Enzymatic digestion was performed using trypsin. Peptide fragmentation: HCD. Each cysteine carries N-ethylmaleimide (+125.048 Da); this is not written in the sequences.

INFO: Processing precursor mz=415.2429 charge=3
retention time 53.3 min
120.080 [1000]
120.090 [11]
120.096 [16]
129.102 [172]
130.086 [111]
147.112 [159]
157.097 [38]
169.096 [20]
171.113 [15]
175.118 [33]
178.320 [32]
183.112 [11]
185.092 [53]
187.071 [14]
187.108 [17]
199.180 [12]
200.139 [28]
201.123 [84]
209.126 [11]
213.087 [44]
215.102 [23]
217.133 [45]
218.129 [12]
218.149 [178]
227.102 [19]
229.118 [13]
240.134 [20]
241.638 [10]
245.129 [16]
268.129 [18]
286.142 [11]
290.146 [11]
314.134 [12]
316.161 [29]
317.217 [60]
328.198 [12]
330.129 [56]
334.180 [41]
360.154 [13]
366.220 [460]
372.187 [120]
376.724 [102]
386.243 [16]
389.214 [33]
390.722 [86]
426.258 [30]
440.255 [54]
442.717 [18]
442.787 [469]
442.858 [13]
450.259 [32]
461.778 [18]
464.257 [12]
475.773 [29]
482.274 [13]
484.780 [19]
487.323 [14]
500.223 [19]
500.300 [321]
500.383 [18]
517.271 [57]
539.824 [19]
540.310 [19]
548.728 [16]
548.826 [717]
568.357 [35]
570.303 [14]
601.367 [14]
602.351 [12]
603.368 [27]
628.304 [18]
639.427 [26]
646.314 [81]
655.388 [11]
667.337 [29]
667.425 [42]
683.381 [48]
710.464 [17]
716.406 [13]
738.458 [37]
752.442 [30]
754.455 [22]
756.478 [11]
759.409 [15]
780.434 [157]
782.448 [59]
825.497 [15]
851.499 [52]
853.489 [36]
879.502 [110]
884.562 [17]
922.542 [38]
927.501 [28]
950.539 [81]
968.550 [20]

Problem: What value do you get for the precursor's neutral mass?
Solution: 1242.707 Da; that is (m/z − 1.00728) times 3.

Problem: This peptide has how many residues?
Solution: 11 residues in total.

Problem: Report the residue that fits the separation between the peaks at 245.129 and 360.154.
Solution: The two peaks differ by 115.025; this matches aspartate (D), residue mass 115.027.

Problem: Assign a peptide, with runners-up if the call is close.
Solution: FPDLRQGIVAK
ID confidence: 0.99

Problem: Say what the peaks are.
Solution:
- imm. F, 120.080
- y1-H2O, 129.102
- y1-NH3, 130.086
- y1, 147.112
- int(GI), 171.113
- int(PD-CO), 185.092
- y2-H2O, 200.139
- y2-NH3, 201.123
- int(PD), 213.087
- a2, 217.133
- y2, 218.149
- int(DL), 229.118
- b2, 245.129
- y3, 317.217
- b3, 360.154
- y10³⁺, 366.220
- y7²⁺, 386.243
- y8²⁺, 442.787
- b8²⁺, 464.257
- int(PDLR), 482.274
- y5, 487.323
- y9²⁺, 500.300
- y10-H2O²⁺, 539.824
- y10²⁺, 548.826
- y7-NH3, 754.455
- y8, 884.562
- b8, 927.501